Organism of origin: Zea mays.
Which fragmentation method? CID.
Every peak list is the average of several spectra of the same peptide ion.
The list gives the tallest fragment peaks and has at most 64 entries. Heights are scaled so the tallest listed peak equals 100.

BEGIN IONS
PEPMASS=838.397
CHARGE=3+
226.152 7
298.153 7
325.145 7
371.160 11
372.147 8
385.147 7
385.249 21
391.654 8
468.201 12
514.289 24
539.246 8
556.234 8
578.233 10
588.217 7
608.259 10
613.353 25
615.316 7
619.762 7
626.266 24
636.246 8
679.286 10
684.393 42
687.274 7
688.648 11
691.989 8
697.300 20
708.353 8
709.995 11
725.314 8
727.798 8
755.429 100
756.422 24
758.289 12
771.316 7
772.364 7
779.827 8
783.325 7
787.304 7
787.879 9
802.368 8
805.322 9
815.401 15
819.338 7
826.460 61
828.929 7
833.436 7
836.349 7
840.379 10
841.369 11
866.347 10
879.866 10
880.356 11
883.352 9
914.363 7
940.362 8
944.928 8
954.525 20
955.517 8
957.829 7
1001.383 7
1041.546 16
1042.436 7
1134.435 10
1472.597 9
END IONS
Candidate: ASPDPSAADAGTGGESTSQAAAVEPIR - confident
Modified residues: none; Theoretical neutral mass: 2512.1678 Da; Matched intensity: 54%; Backbone bonds with an ion: 14 of 26
Marked peaks:
385.249  y3
514.289  y4
613.353  y5
684.393  y6
755.429  y7
826.460  y8
954.525  y9
1041.546  y10
615.316  y12^2
708.353  y14^2
468.201  b5
626.266  b7
697.300  b8
883.352  b10
1472.597  b17
608.259  b7-H2O
679.286  b8-H2O
756.422  y7 M+1
955.517  y9 M+1